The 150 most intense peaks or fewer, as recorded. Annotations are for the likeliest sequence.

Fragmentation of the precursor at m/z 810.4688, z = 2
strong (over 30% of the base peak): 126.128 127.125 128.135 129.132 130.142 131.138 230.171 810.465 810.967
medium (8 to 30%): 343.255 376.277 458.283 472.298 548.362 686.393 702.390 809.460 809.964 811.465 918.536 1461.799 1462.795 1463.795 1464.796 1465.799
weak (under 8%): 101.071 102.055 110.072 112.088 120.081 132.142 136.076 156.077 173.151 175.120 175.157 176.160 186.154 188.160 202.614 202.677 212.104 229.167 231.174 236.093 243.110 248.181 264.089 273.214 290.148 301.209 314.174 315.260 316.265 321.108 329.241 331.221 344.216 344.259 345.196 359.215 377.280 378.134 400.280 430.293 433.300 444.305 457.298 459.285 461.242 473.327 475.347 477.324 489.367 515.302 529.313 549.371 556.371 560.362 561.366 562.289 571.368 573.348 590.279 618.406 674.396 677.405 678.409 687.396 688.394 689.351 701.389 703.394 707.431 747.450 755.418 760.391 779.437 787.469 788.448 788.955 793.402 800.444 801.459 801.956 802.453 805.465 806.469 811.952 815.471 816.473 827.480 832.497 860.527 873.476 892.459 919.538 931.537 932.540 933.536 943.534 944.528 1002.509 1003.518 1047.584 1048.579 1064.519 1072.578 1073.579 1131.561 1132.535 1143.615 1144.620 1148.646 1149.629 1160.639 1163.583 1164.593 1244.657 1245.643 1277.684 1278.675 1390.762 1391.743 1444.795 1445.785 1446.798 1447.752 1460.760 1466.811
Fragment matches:
Q immonium	101.071
E immonium	102.055
reporter	126.128
reporter	127.125
reporter	128.135
reporter	129.132
reporter	130.142
reporter	131.138
reporter isotope	132.142
cleaved tag	230.171
cleaved tag isotope	231.174
a1	315.260
a1 isotope	316.265
b1	343.255
b1 isotope	344.259
y1	376.277
y1 isotope	377.280
a2	444.305
b2	472.298
y2	477.324
y3	548.362
y3 isotope	549.371
b3	573.348
a4	674.396
y4	677.405
y4 isotope	678.409
b4	702.390
b4 isotope	703.394
precursor-H2O++	801.459
precursor-H2O++ isotope	801.956
precursor-H2O++ 2nd isotope	802.453
y5	805.465
y5 isotope	806.469
precursor++	810.465
precursor++ isotope	810.967
precursor++ 2nd isotope	811.465
b5	815.471
b5 isotope	816.473
b6	943.534
y7	1047.584
y7 isotope	1048.579
b7	1072.578
b7 isotope	1073.579
b8	1143.615
b8 isotope	1144.620
y8	1148.646
b9	1244.657
y9	1277.684
Proposed peptide: [TMT6plex]-LETELQEATK[TMT6plex] - firm, 99%
PTMs: a TMT 6/10/11-plex tag on the N-terminus and a TMT 6/10/11-plex tag on K10
Monoisotopic mass: 1618.9183 Da
Precursor mass error: +2.9 ppm
Share of listed intensity explained: 67%
Bonds covered: 9 of 9
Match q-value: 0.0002
Species: Homo sapiens
Neutral mass: 1618.923 Da
Residues whose order the peaks leave open: none

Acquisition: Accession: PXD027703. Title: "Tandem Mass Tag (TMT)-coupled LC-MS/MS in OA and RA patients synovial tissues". The sample material stems from Homo sapiens. Synovial tissue lysed in SDT buffer (SDS, Tris, DTT), trypsin digestion, TMT labelling, high pH reversed-phase fractionation into fractions, LC-MS/MS on Q Exactive. Sample details: run type: fraction series; material: synovial tissue; mixed groups: rheumatoid arthritis pools and osteoarthritis pools; extract: high pH reversed-phase peptide fraction. Proteolysis was carried out with trypsin. Fragment spectra were generated by HCD and measured on Q Exactive.